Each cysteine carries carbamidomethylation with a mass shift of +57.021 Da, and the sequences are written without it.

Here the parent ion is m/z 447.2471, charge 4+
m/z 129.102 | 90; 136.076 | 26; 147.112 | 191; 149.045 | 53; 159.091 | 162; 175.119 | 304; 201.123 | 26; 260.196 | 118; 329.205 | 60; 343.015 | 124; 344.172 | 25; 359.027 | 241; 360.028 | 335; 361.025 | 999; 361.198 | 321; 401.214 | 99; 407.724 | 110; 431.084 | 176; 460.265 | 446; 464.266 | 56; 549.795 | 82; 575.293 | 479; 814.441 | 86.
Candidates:
#1 RKADTIELGNLDVWR, 99%
Chemical formula: C78H128N24O24
Monoisotopic mass: 1784.9533 Da
Precursor mass error: +3.3 ppm
Share of listed intensity explained: 45%
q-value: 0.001
From protein: Oxidoreductase Rmd (rmd, Q88LX7)
Position in protein: 187-201
Peak assignments: 159.091 (imm W); 175.119 (y1); 344.172 (y2-NH3); 361.198 (y2); 407.724 (b7^2); 460.265 (y3); 464.266 (b8^2); 549.795 (b10^2); 575.293 (y4); 814.441 (b7)

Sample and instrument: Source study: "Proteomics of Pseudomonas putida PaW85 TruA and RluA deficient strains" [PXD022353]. Sample origin: Pseudomonas putida KT2440. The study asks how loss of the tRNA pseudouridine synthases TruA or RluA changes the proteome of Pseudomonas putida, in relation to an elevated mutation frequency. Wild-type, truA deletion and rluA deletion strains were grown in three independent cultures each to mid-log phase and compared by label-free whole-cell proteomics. Conditions of this sample: strain: PaW85 (KT2440 isogenic); material: whole cells; genotype: wild type; medium: M9 glucose + casamino acids; time: mid-log phase. Proteolysis was carried out with trypsin. The data come from LTQ Orbitrap XL.